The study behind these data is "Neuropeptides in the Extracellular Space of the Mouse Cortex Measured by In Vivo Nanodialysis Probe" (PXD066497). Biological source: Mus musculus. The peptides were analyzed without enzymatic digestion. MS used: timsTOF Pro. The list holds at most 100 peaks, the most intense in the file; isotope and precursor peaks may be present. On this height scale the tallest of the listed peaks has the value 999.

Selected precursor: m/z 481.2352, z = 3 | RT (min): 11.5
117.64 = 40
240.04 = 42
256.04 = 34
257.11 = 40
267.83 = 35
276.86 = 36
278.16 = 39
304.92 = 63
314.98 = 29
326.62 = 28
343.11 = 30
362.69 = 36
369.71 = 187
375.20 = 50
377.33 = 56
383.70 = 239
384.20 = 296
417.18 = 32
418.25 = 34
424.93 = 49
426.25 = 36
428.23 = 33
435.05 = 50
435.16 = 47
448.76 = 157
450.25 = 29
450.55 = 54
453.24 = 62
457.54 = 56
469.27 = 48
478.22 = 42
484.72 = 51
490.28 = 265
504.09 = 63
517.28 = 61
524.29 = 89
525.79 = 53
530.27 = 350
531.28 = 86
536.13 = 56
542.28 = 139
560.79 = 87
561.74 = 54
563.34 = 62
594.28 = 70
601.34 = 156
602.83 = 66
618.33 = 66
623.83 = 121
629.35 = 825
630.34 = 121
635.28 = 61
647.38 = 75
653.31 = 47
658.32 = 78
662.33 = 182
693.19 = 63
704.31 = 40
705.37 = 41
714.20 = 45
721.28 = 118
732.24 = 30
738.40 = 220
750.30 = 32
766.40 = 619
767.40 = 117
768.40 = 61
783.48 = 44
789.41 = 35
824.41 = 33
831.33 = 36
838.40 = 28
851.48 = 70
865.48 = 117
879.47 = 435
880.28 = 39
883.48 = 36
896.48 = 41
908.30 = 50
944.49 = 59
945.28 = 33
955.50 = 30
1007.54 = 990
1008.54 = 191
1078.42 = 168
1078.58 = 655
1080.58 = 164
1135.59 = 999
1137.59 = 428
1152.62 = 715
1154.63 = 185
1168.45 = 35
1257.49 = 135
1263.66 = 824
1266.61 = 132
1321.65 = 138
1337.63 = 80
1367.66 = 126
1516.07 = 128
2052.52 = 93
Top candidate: MREIVHIQAGQCG (confidence 50%) or MREIVHLQAGQCG (confidence 50%)
Observed mass: 1440.684 Da
Peaks accounted for, taking the likeliest candidate: 383.70: b6++, 417.18: b3, 435.16: y5, 530.27: b4, 531.28: b4 13C, 623.83: b11-NH3++, 629.35: b5, 738.40: a6, 766.40: b6, 767.40: b6 13C, 768.40: b6 13C2, 851.48: a7, 879.47: b7, 1007.54: b8, 1008.54: b8 13C, 1078.58: b9, 1135.59: b10, 1263.66: b11